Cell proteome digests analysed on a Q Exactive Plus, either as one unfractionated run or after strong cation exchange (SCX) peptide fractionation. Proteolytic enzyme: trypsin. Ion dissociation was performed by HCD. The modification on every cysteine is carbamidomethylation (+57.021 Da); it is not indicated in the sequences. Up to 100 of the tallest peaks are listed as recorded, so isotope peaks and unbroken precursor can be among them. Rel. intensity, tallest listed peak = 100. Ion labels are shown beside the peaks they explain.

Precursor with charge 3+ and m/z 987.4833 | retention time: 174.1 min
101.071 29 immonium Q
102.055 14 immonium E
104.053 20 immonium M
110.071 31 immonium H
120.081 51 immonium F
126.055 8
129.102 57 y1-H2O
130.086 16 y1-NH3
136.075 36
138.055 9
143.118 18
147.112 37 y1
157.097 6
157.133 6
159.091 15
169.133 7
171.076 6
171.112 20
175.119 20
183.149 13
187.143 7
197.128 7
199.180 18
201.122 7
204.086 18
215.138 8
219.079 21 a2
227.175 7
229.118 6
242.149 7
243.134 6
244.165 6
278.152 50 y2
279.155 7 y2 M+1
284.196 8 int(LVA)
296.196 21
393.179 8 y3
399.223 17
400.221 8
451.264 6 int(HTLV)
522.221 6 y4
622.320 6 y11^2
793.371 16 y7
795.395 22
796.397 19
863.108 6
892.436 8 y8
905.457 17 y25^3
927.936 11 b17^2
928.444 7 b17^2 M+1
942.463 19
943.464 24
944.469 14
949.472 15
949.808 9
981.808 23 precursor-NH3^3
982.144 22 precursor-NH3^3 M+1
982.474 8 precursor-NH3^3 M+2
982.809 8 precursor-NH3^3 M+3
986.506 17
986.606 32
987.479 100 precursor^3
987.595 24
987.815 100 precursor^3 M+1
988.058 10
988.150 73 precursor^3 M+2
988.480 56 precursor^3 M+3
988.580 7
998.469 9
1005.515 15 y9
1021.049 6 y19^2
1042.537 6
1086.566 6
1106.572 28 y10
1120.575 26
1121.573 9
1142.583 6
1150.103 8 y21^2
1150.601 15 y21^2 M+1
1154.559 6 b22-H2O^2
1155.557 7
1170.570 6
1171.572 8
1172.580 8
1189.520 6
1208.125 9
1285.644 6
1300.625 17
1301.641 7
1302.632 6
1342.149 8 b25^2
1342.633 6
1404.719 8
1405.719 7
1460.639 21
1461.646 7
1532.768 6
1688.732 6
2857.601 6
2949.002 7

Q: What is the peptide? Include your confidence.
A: DMQGTEEEKAPLALFGHTLVASLEDMK (confidence 99%)